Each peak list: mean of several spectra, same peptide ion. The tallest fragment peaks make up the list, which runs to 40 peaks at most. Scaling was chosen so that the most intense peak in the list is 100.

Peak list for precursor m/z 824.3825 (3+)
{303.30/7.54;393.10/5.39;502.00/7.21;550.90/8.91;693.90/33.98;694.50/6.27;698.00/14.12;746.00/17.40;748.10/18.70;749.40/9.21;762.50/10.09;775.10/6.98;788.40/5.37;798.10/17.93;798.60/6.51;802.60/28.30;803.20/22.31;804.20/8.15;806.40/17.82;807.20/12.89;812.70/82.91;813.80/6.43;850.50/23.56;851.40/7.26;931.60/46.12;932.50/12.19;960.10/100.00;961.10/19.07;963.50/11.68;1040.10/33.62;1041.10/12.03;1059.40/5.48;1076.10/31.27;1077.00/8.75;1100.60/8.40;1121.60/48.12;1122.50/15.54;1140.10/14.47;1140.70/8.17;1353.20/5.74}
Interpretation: QTYC[+57.0215]GPIGAEYMHITSTEEKR (very strong, 99%)
PTMs: carbamidomethylation on C4 | Molecular formula: C105H163N29O36S2 | Share of listed intensity explained: 68% | Taxon: Escherichia coli | Stretches of unproven order: Q1-T2, P6-G8, Y11-M12, S16-E19, K20-R21
Peak identities: 960.10 is y17++, 1121.60 is y19++, 931.60 is y16++, 693.90 is y18+++, 1040.10 is y18++, 1076.10 is b19-H2O++, 802.60 is b14-H2O++, 850.50 is y7, 803.20 is b14-NH3++ or b7-NH3, 748.10 is y19+++, 798.10 is y13++, 746.00 is b13-H2O++, 1140.10 is b20-H2O++, 698.00 is y11++, 963.50 is y8, 762.50 is y12++, 749.40 is y6, 550.90 is y9++, 1100.60 is y9, 303.30 is y2, 851.40 is y7 isotope, 1059.40 is b10-H2O, 393.10 is b3

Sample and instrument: The biological material was derived from Escherichia coli. For these spectra the fragmentation method was CID. Fragments were measured at unit resolution, so match them within 0.5 m/z.